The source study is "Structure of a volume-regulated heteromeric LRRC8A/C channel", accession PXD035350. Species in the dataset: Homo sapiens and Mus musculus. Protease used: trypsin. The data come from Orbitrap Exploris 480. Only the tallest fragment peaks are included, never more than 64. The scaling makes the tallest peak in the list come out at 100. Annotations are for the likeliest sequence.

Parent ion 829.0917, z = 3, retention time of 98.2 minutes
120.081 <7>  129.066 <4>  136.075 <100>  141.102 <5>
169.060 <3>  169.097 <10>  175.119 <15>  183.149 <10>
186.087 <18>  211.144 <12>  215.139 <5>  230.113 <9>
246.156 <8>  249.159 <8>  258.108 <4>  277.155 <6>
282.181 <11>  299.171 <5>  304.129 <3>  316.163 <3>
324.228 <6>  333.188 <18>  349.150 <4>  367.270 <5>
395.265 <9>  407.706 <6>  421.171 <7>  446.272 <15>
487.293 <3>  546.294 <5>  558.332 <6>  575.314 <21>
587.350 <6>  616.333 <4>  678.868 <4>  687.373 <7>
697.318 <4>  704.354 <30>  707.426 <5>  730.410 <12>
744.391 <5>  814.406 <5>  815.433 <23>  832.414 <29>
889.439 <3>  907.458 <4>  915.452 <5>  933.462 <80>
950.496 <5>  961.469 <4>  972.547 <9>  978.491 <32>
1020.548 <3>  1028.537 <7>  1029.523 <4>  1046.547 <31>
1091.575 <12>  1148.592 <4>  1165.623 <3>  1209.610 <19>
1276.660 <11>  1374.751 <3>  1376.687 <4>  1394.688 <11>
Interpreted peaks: 175.119 is y1 | 246.156 is y2 | 333.188 is y3 | 446.272 is y4 | 575.314 is y5 | 704.354 is y6 | 832.414 is y7 | 933.462 is y8 | 1046.547 is y9 | 1209.610 is y10 | 1394.688 is y12 | 169.097 is b2 | 282.181 is b3 | 395.265 is b4 | 558.332 is b5 | 687.373 is b6 | 815.433 is b7 | 978.491 is b8 | 1091.575 is b9 | 1148.592 is b10 | 1276.660 is b11 | 316.163 is y3-NH3 | 814.406 is y7-H2O | 407.706 is y7-H2O++ | 915.452 is y8-H2O | 1028.537 is y9-H2O | 1029.523 is y9-NH3 | 1376.687 is y12-H2O | 961.469 is b8-NH3 | 141.102 is a2 | 367.270 is a4 | 950.496 is a8 | 183.149 is PL-CO internal | 186.087 is GQ internal | 211.144 is PL internal | 215.139 is LT internal | 230.113 is TQ internal | 249.159 is LY-CO internal | 258.108 is EQ internal | 277.155 is LY internal | 299.171 is IGQ internal | 324.228 is PLL internal | 349.150 is GQY internal | 421.171 is YEQ internal | 487.293 is PLLY internal | 616.333 is PLLYE internal | 744.391 is PLLYEQ internal | 136.075 is imm. Y
Putative peptide: APLLYEQYIGQYLTQEELSAR, 99%
PTMs: none
Calculated monoisotopic mass: 2484.2537 Da
Intensity explained: 89%
Protein match: Coiled-coil domain-containing protein 97 (CCDC97, Q96F63)
Protein positions: 181-201
Protein's organism: Homo sapiens
Observed mass: 2484.253 Da
Order not fixed by the main ion series: A1-P2